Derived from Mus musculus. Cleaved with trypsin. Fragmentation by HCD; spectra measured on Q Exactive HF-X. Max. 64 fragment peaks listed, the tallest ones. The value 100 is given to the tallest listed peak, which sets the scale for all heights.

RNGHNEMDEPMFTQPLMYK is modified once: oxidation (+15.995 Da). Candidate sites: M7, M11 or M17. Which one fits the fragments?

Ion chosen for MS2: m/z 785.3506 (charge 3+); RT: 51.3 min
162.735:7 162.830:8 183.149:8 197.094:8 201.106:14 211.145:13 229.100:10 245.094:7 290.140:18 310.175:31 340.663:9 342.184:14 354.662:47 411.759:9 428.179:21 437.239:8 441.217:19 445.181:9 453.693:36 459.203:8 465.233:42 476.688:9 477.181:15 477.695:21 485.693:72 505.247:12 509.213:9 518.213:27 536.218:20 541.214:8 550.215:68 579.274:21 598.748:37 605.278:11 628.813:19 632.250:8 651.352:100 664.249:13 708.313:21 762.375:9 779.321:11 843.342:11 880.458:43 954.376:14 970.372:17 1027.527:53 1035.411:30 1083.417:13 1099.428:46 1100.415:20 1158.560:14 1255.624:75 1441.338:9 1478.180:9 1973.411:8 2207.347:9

On the basis of b8²⁺ at 485.693, b9²⁺ at 550.215 and y10 at 1255.624, the site that fits is M7, not M11. b8²⁺ at 485.693, y5 at 651.352 and y10 at 1255.624: consistent with M7, not with M17. It is on M7, making the peptide RNGHNEM[+15.9949]DEPMFTQPLMYK.

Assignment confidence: 0.99
Annotated peaks: 183.149 is internal PL-CO; 201.106 is internal PM-CO; 211.145 is internal PL; 229.100 is internal PM; 290.140 is b5²⁺; 310.175 is y2; 342.184 is internal PLM; 354.662 is b6²⁺; 428.179 is b7²⁺; 437.239 is a4; 441.217 is y3; 465.233 is b4; 476.688 is b8-H2O²⁺; 477.181 is b8-NH3²⁺; 485.693 is b8²⁺; 505.247 is internal PLMY; 541.214 is b9-H2O²⁺; 550.215 is b9²⁺; 579.274 is b5; 598.748 is b10²⁺; 605.278 is internal PMFTQ; 651.352 is y5; 708.313 is b6; 762.375 is y6-NH3; 779.321 is b13-H2O²⁺; 843.342 is b14-H2O²⁺; 880.458 is y7; 970.372 is b8; 1027.527 is y8; 1099.428 is b9; 1158.560 is y9; 1255.624 is y10